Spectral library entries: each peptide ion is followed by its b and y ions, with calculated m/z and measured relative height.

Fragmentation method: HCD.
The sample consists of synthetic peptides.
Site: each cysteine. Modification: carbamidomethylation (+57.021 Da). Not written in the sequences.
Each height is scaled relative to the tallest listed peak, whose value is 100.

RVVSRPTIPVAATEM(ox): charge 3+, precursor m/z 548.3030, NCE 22
166.053; 81% <y1>,
295.096; 10% <y2>,
299.693; 1% <b5^2+>,
396.144; 10% <y3>,
455.285; 5% <b8^2+>,
467.181; 3% <y4>,
538.218; 2% <y5>,
553.346; 12% <b10^2+>,
588.864; 16% <b11^2+>,
624.383; 39% <b12^2+>,
674.907; 42% <b13^2+>,
739.428; 100% <b14^2+>

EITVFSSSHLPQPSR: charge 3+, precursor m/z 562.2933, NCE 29
175.119; 11% <y1>,
243.134; 11% <b2>,
292.661; 3% <y5^2+>,
344.182; 3% <b3>,
359.204; 8% <y3>,
417.733; 6% <y7^2+>,
461.249; 6% <y8^2+>,
504.765; 12% <y9^2+>,
548.281; 38% <y10^2+>,
584.315; 53% <y5>,
599.809; 4% <b11^2+>,
621.815; 100% <y11^2+>,
671.349; 24% <y12^2+>,
677.350; 4% <b6>,
697.399; 12% <y6>,
712.364; 4% <b13^2+>,
721.873; 52% <y13^2+>

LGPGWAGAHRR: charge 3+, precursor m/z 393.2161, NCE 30
171.113; 7% <b2>,
175.119; 13% <y1>,
234.643; 1% <y3^2+>,
298.672; 3% <y5^2+>,
325.187; 1% <b4>,
331.220; 1% <y2>,
334.191; 12% <y6^2+>,
427.231; 26% <y7^2+>,
455.741; 99% <y8^2+>,
468.279; 1% <y3>,
504.268; 55% <y9^2+>,
511.266; 1% <b5>,
532.779; 100% <y10^2+>,
596.338; 2% <y5>,
667.375; 3% <y6>,
910.475; 1% <y8>

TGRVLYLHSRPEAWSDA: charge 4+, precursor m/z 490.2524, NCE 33
159.076; 8% <b2>,
205.082; 23% <y2>,
264.169; 2% <b5^2+>,
315.178; 8% <b3>,
345.700; 2% <b6^2+>,
414.246; 4% <b4>,
470.593; 20% <b12^3+>,
470.772; 14% <b8^2+>,
494.272; 26% <b13^3+>,
514.288; 7% <b9^2+>,
527.330; 15% <b5>,
556.299; 26% <b14^3+>,
585.309; 22% <b15^3+>,
592.338; 16% <b10^2+>,
623.652; 24% <b16^3+>,
690.393; 42% <b6>,
705.386; 75% <b12^2+>,
740.905; 100% <b13^2+>,
803.477; 38% <b7>,
833.944; 22% <b14^2+>,
877.460; 4% <b15^2+>

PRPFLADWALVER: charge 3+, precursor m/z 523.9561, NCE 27
175.119; 14% <y1>,
254.161; 12% <b2>,
258.661; 6% <y4^2+>,
304.162; 17% <y2>,
341.705; 15% <b6^2+>,
387.219; 15% <y6^2+>,
399.219; 23% <b7^2+>,
403.230; 70% <y3>,
492.259; 39% <b8^2+>,
498.282; 16% <b4>,
516.314; 100% <y4>,
527.777; 34% <b9^2+>,
584.319; 9% <b10^2+>,
587.351; 97% <y5>,
611.366; 27% <b5>,
682.404; 20% <b6>,
736.904; 13% <y12^2+>,
773.430; 28% <y6>,
797.430; 83% <b7>,
888.457; 21% <y7>,
959.495; 9% <y8>,
983.510; 10% <b8>,
1054.547; 15% <b9>

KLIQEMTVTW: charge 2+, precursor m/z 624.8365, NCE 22
205.097; 68% <y1>,
242.186; 1% <b2>,
306.145; 100% <y2>,
355.270; 5% <b3>,
405.213; 3% <y3>,
422.733; 3% <b7^2+>,
472.268; 2% <b8^2+>,
483.329; 3% <b4>,
506.261; 3% <y4>,
522.792; 19% <b9^2+>,
612.372; 4% <b5>,
637.301; 2% <y5>,
743.412; 10% <b6>,
766.344; 2% <y6>,
844.460; 13% <b7>,
894.403; 3% <y7>,
943.528; 91% <b8>,
1007.487; 3% <y8>,
1044.576; 84% <b9>

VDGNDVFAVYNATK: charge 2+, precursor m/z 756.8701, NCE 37
147.113; 23% <y1>,
215.103; 82% <b2>,
248.160; 55% <y2>,
272.124; 23% <b3>,
319.198; 57% <y3>,
386.167; 20% <b4>,
433.241; 72% <y4>,
457.243; 1% <y8^2+>,
501.194; 35% <b5>,
596.304; 100% <y5>,
600.262; 2% <b6>,
621.312; 5% <y11^2+>,
695.372; 38% <y6>,
747.331; 1% <b7>,
766.409; 49% <y7>,
818.368; 2% <b8>,
913.478; 65% <y8>,
1012.546; 12% <y9>,
1127.573; 6% <y10>,
1241.616; 1% <y11>,
1298.638; 3% <y12>,
1413.664; 3% <y13>